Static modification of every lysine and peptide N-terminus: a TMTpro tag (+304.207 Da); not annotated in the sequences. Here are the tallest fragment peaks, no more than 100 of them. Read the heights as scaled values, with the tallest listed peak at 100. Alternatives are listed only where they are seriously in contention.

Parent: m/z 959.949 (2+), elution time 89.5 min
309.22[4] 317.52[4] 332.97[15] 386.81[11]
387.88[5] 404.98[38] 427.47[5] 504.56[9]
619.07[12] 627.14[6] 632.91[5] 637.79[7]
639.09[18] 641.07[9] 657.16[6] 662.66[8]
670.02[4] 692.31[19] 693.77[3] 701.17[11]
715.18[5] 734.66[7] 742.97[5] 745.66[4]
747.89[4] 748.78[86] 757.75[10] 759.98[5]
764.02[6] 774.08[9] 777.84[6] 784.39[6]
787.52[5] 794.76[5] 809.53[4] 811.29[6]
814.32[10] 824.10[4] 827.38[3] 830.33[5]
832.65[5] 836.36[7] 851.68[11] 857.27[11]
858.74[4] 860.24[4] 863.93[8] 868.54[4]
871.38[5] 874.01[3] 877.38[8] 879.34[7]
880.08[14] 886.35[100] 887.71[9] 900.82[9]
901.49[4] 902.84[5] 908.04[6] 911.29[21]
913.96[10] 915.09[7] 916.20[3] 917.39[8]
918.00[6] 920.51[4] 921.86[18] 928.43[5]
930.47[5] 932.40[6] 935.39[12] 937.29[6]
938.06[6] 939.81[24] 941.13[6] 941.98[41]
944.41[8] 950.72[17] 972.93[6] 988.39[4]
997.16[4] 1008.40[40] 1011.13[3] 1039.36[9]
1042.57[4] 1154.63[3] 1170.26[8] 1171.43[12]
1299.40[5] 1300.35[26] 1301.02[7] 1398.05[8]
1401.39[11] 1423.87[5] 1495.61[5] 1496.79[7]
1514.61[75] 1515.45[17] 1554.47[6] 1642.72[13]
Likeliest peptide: SDLEMQYETLQEE
Certainty: 0.99
Formula: C75[13C]7H128N16[15N]2O32S
Share of listed intensity explained: 29%
Backbone bonds with an ion: 9 of 12
Protein: Keratin, type I cytoskeletal 9 (KRT9, P35527)
Position in protein: 272-284
Observed mass: 1917.883 Da
Termini: one end was not made by the enzyme
Order not fixed by the main ion series: S1-L3
Peak labels: [(404.98, "y3"), (619.07, "y5"), (880.08, "b5"), (911.29, "y7"), (950.72, "prec-H2O++"), (1008.40, "b6"), (1039.36, "y8"), (1170.26, "y9"), (1171.43, "b7"), (1299.40, "y10"), (1300.35, "b8"), (1401.39, "b9"), (1514.61, "b10"), (1515.45, "b10 iso1"), (1642.72, "b11")]

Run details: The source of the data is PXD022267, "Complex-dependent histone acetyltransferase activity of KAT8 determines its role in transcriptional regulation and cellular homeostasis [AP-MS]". Sample from Homo sapiens. Conditions of this sample: strain: THP-1; material: cells, anti-FLAG immunoprecipitate; treatment: anti-FLAG pull-down; mixed bait: parental, FLAG-KANSL2, FLAG-KANSL3, FLAG-KAT8. The enzyme used for digestion was trypsin. Instrument and fragmentation method: Orbitrap Fusion Lumos, CID. Low-resolution MS/MS; allow 0.5 m/z on fragment masses.